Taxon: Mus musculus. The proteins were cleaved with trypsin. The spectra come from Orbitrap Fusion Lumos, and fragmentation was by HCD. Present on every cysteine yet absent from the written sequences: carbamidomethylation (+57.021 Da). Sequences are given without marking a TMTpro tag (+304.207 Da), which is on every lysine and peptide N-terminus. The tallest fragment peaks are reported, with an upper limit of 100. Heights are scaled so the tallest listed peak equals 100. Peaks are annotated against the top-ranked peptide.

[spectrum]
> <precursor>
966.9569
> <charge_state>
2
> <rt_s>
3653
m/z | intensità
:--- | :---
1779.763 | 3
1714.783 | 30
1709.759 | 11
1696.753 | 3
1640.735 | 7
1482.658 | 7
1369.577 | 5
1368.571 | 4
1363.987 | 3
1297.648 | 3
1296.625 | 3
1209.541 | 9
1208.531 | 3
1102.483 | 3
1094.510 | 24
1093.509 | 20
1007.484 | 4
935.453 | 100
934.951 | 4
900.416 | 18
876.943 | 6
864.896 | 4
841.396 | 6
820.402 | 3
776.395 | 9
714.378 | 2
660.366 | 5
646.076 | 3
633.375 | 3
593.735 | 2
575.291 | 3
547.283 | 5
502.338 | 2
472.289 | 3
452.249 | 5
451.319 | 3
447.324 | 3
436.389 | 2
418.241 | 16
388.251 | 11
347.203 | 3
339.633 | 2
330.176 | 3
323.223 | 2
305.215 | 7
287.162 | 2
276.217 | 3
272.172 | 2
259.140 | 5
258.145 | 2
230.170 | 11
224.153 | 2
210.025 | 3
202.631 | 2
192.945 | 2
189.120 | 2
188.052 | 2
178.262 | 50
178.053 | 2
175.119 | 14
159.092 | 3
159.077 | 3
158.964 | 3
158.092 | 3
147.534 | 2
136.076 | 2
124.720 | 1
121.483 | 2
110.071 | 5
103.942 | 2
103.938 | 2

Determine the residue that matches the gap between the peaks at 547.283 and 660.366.
The separation is 113.083, consistent with leucine or isoleucine (L/I) at residue mass 113.084.

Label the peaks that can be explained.
y1 +R (175.119); y3 +AT (347.203); y4 +A (418.241); y5 +E (547.283); y6 +I (660.366); y7 +C (820.402); y9 +SW (1093.509); y10 +D (1208.531); y11 +C (1368.571); b1 +M[Oxidation] (452.249); y1-17 (158.092); y2-17 (259.140); y3-17 (330.176); b4-64 (776.395); b7-64 (1209.541); precursor-64^2 (934.951); imm W (159.092); intact tag (305.215); y9 13C (1094.510); y11 13C (1369.577)

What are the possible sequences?
* M[Oxidation]LCDSWCIEAATR, very high